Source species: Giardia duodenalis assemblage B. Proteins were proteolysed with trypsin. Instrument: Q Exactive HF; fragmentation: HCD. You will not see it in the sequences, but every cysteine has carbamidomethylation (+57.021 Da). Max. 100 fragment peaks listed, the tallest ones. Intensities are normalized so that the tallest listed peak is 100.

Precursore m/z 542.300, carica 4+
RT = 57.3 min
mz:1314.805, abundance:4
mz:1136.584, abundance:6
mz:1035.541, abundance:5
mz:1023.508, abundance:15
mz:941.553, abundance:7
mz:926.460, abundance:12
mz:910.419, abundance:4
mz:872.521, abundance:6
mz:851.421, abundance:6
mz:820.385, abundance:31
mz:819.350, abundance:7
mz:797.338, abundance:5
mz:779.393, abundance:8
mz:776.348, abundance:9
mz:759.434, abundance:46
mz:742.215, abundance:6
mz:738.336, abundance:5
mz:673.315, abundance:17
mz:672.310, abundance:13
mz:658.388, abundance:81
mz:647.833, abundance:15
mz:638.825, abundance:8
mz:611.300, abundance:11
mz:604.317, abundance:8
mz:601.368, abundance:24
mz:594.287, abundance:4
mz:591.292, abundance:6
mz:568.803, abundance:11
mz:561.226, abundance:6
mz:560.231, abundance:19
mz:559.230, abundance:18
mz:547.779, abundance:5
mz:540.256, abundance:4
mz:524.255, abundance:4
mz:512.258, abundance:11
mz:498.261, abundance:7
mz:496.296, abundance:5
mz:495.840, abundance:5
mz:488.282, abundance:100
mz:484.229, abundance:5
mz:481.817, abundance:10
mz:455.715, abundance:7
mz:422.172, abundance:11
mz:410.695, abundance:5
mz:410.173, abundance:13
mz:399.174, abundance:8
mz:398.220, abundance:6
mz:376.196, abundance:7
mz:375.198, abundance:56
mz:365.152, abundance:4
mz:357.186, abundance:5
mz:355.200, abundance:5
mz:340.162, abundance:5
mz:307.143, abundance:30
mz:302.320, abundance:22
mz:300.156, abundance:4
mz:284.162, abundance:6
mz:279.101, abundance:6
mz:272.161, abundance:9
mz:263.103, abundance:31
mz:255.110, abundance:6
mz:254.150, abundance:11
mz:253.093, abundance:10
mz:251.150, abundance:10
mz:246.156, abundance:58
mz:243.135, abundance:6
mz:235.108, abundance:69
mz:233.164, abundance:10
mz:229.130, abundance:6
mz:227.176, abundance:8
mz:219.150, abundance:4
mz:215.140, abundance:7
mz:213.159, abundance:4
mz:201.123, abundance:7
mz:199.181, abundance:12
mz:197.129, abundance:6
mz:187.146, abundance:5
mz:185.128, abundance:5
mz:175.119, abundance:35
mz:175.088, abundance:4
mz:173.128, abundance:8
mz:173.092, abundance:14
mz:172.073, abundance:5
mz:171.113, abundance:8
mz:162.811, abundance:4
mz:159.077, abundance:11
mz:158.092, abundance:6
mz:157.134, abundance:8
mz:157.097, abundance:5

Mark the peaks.
175.119: y_1 +R
246.156: y_2 +A
375.198: y_3 +E
488.282: y_4 +L
601.368: y_5 +L
658.388: y_6 +G
759.434: y_7 +T
872.521: y_8 +L
173.092: b_2 +TA
797.338: b_7
399.174: b_7++
910.419: b_8 +L
455.715: b_8++
1023.508: b_9 +L
512.258: b_9++
1136.584: b_10 +L
568.803: b_10++
604.317: b_11++ +A
647.833: b_12++ +S
158.092: y_1-NH3
229.130: y_2-NH3
357.186: y_3-H2O
284.162: b_3-NH3
638.825: b_12-H2O++
157.134: int(LA-CO)
159.077: int(AS)
171.113: int(GL)
173.128: int(SL-CO)
185.128: int(LA)
187.146: int(LT-CO)
197.129: int(LT-H2O)
199.181: int(LL-CO)
201.123: int(SL)
215.140: int(LT)
227.176: int(LL)
243.135: int(LE)
253.093: int(DH)
254.150: int(LAS-H2O)
272.161: int(LAS)

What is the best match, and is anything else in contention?
TAKEDHDLLLASLTGLLEAR
Estimated probability: 0.99
Could also be: none close

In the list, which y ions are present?
y1, y2, y3, y4, y5, y6, y7 and y8.

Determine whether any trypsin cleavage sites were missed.
Yes; the enzyme missed 1, after K3.